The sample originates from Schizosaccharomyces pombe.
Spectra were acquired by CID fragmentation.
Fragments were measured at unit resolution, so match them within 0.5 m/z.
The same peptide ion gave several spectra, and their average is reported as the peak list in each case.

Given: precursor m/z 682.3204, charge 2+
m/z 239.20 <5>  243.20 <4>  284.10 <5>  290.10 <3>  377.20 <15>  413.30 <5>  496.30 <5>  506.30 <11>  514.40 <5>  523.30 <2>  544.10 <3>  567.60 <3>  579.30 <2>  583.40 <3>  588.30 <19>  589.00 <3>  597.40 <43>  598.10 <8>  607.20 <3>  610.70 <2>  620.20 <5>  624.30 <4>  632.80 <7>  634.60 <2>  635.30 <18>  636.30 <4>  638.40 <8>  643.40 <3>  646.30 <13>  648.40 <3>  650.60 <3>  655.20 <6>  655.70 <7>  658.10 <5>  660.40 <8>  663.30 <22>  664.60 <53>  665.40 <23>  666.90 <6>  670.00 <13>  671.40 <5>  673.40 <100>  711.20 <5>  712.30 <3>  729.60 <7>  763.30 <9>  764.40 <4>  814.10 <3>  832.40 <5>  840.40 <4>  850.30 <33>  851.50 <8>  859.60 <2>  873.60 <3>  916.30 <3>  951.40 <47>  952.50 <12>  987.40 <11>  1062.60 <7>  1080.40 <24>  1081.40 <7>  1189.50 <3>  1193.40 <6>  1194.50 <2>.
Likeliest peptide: VALETSQEESDR
ID confidence: confident
Monoisotopic mass: 1362.6263 Da
Intensity explained: 59%
Bonds covered: 11 of 11
Protein match: Transcriptional regulatory protein dep1 (dep1, Q9P7M1)
Order not fixed by the main ion series: none
Marked peaks: 284.10 b(3), 290.10 y(2), 377.20 y(3), 413.30 b(4), 496.30 b(5)-18, 506.30 y(4), 514.40 b(5), 583.40 b(6)-18, 588.30 y(10)-18^2+, 597.40 y(10)^2+, 632.80 y(11)^2+, 635.30 y(5), 636.30 y(5) 13C, 673.40 precursor-18^2+, 763.30 y(6), 764.40 y(6) 13C, 832.40 y(7)-18, 840.40 b(8)-18, 850.30 y(7), 951.40 y(8), 952.50 y(8) 13C, 987.40 b(9), 1080.40 y(9), 1081.40 y(9) 13C, 1189.50 b(11)